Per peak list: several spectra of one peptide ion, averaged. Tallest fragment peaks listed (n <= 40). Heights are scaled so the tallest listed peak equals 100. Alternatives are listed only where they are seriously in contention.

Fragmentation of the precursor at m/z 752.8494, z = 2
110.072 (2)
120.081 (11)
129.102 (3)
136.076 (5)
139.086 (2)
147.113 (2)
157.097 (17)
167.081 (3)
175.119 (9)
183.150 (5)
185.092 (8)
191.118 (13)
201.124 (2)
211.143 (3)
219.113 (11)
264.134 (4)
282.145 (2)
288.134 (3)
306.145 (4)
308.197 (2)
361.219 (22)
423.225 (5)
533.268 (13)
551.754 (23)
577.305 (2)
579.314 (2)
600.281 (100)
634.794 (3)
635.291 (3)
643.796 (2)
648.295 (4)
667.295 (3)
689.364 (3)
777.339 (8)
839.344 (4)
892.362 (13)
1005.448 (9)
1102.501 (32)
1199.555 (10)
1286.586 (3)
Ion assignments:
y1	175.119
y3	361.219
y5	533.268
y6	648.295
y7	777.339
y8	892.362
y9	1005.448
y10	1102.501
y10^2+	551.754
y11	1199.555
y11^2+	600.281
y12	1286.586
y12^2+	643.796
b2	219.113
b3	306.145
y12-H2O^2+	634.794
b3-H2O	288.134
a2	191.118
internal-SP-CO	157.097
internal-SP-H2O	167.081
internal-PL-CO	183.150
internal-SP	185.092
internal-PL	211.143
internal-SPP-H2O	264.134
internal-SPP	282.145
internal-PPL	308.197
internal-PPLD	423.225
internal-PPLDED	667.295
imm. F	120.081
y12-H2O^2+ isotope	635.291
Matches:
- AFSPPLDEDGN(+0.98)SVR (99%)
Elemental formula: C64H97N17O25
Theoretical neutral mass: 1503.6842 Da
From protein: Glutaminase 1 (glsA1, P77454)
Location: 278-291
Organism: Escherichia coli
Order taken from the database: A1-F2, G10-N11, S12-V13

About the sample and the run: Derived from Escherichia coli. Precursors were fragmented using HCD.